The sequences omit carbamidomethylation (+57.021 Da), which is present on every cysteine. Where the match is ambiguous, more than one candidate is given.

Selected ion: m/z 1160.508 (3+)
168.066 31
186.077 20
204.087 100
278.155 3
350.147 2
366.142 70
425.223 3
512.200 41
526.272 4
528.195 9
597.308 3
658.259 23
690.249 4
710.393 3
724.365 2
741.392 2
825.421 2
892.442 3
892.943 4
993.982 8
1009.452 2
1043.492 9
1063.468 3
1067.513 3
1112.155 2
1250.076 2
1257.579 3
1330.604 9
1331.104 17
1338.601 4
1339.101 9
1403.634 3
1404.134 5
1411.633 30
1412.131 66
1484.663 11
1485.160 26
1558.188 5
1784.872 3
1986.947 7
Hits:
1) ALSQQNVSMDLATFMK plus an N-glycan near 1696 Da; its composition is open (90%)
Measured neutral mass: 3478.502 Da
Assigned peaks: y2 (278.16), y3 (425.22), y4 (526.27), y5 (597.31), y6 (710.39), y7 (825.42), y9 (1043.49), b7 (741.39), b7-NH3 (724.37), ox HexNAc-2H2O (168.07), ox HexNAc-H2O (186.08), ox HexNAc (204.09), ox HexHexNAc (366.14), ox HexHexNAcFuc (512.20), ox Hex2HexNAc (528.20), Y0²⁺ (892.44), Y1²⁺ (993.98), Y4²⁺ (1257.58), Y5²⁺ (1338.60), Y1 (1986.95), Y0²⁺ isotope (892.94), Y5²⁺ isotope (1339.10)

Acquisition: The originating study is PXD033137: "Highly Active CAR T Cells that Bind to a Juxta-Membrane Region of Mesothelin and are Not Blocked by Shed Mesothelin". The sample was taken from Homo sapiens. Digestion was done with trypsin. Recorded on Orbitrap Fusion.